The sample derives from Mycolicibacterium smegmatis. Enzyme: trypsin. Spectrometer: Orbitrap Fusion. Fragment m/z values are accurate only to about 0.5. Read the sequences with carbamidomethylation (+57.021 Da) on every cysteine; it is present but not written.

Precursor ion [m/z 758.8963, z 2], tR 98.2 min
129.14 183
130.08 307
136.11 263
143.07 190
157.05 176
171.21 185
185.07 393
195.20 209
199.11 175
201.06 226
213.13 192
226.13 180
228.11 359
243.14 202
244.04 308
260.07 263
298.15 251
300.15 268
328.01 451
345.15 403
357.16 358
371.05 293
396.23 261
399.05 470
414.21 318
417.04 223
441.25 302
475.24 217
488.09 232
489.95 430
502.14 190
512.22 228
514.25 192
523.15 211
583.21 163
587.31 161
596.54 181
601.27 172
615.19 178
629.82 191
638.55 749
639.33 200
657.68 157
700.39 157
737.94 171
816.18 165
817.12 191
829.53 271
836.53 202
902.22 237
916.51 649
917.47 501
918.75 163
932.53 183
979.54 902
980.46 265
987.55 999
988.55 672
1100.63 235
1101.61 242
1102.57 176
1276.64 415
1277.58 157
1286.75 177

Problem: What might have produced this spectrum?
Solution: {"ETDALASELIADIR": "very high"}

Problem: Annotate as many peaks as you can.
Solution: y1-H2O at 157.05 | b2-H2O at 213.13 | b3-H2O at 328.01 | b4-H2O at 399.05 | b4 at 417.04 | a5 at 502.14 | b5-H2O at 512.22 | b6-H2O at 583.21 | y5 at 587.31 | b6 at 601.27 | y6 at 700.39 | y7 at 829.53 | y8 at 916.51 | y9 at 987.55 | y9 M+1 at 988.55 | y10 at 1100.63 | y12 at 1286.75

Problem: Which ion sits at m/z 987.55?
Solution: m/z 987.55 is identified as y9, representing the last 9 residues (ASELIADIR), charge 1+.

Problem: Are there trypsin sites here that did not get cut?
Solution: Missed sites: 0.